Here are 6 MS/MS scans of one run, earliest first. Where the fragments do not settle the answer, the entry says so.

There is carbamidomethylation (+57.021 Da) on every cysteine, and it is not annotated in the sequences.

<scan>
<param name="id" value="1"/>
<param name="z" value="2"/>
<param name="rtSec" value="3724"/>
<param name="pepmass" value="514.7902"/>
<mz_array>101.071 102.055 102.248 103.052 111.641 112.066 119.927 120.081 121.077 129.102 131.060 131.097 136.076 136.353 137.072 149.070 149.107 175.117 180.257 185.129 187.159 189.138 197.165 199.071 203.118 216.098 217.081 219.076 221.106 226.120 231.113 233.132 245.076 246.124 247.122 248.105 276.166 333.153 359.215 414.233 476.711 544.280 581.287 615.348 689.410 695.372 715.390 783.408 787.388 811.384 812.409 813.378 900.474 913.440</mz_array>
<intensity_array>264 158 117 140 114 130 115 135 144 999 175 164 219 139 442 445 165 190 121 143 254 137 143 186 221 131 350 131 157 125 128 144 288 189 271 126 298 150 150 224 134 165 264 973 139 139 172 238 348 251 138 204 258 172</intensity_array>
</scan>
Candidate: KLGDPLETR (99%)
Explained intensity: 21%
Precursor neutral mass: 1027.566 Da
Stretches of unproven order: G3-D4, P5-E7
What each peak is: 615.348 y5, 787.388 y7, 276.166 y2, 900.474 y8, 414.233 b4, 175.117 y1, 102.055 Imm-E

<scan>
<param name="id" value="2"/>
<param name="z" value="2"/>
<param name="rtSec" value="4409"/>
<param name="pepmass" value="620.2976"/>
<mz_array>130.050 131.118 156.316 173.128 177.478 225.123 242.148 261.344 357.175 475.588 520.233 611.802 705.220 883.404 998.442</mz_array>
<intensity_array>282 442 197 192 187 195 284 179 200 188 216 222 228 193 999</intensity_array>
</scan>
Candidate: LQDYVTESER (90%)
Explained intensity: 50%
Precursor neutral mass: 1238.581 Da
Stretches of unproven order: L1-Q2, V5-R10
What each peak is: 998.442 y8, 242.148 b2, 520.233 b4, 357.175 b3, 225.123 b2-NH3, 883.404 y7

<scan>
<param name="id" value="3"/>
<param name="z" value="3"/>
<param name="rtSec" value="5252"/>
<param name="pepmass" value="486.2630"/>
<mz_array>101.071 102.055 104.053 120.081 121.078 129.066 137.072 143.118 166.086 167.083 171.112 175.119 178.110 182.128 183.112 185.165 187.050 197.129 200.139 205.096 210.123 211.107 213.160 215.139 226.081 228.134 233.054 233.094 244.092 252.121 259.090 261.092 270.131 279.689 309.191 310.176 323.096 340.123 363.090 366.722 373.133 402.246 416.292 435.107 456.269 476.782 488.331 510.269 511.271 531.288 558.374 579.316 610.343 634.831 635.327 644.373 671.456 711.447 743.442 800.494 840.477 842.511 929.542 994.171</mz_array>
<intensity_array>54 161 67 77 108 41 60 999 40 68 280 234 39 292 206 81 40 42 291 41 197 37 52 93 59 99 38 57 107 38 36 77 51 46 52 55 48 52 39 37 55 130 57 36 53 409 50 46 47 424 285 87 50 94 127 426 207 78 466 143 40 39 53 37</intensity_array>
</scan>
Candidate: GLENNEEIAALKR (99%)
Explained intensity: 40%
Precursor neutral mass: 1455.767 Da
Stretches of unproven order: G1-L2, L11-K12
What each peak is: 143.118 a2, 200.139 y3-NH3++, 558.374 y5, 171.112 b2, 175.119 y1, 671.456 y6, 102.055 Imm-E, 800.494 y7, 635.327 y11-NH3++, 634.831 y11-H2O++, 579.316 y10++, 416.292 y3, 373.133 int NEE, 929.542 y8, 456.269 y8-H2O++, 279.689 y5++
Probably co-isolated: QVVIENLR/2 at m/z 485.79, with 228.134 b2, 402.246 y3, 531.288 y4, 644.373 y5, 743.442 y6, 842.511 y7

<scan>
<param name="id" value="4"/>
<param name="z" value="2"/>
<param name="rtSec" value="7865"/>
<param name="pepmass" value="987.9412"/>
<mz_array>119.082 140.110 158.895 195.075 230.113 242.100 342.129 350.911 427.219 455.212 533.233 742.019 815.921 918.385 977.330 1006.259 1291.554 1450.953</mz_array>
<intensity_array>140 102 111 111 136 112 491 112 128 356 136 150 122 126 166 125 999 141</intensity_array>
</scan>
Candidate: TQPDEIPEFGAAADGDADR (60%); or something else (40%)
Precursor neutral mass: 1973.868 Da
What each peak is: 1291.554 y13, 342.129 int PDE, 455.212 int PDEI, 533.233 y5, 230.113 b2, 918.385 y10

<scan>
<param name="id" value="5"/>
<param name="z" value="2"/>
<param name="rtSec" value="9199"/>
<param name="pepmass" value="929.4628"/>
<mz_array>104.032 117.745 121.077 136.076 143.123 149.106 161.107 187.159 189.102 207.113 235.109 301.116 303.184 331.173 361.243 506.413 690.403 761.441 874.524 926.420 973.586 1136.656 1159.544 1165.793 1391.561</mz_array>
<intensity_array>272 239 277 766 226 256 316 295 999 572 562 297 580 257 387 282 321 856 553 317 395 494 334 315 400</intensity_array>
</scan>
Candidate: YANDEEYVLASEITIK (90%)
Explained intensity: 49%
Precursor neutral mass: 1856.911 Da
Stretches of unproven order: Y1-A2, N3-E6, S11-I13, T14-K16
What each peak is: 761.441 y7, 136.076 Imm-Y, 207.113 a2, 235.109 b2, 874.524 y8, 1136.656 y10, 973.586 y9, 361.243 y3, 690.403 y6, 301.116 int AND

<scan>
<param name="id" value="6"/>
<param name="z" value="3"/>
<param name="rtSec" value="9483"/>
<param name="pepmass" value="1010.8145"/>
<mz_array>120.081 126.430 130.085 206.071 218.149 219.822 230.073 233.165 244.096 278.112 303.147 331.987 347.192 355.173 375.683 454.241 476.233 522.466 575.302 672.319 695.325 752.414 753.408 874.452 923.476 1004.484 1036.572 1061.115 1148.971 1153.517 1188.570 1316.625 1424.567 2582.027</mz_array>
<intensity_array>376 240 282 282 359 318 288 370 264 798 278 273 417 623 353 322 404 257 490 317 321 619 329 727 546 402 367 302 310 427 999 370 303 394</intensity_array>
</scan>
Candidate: GYGAPYAYGPGVGSTTTELGQEADIVEEAK (90%)
Explained intensity: 36%
Precursor neutral mass: 3029.422 Da
Stretches of unproven order: G1-G3, A4-V12, G13-L19, G20-E22, A23-I25, A29-K30
What each peak is: 1188.570 y11, 278.112 b3, 874.452 y8, 575.302 y5, 1153.517 b12, 347.192 y3, 476.233 y4, 218.149 y2, 130.085 y1-NH3

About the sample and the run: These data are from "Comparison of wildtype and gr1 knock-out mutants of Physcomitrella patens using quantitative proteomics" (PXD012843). Sample: Physcomitrium patens. Conditions of this sample: material: protonema; treatment: low light; mixed genotypes: wild type background (plastid roGFP2 sensor line) and gr1 knockout. Digestion enzyme: trypsin. These are HCD spectra acquired on Q Exactive.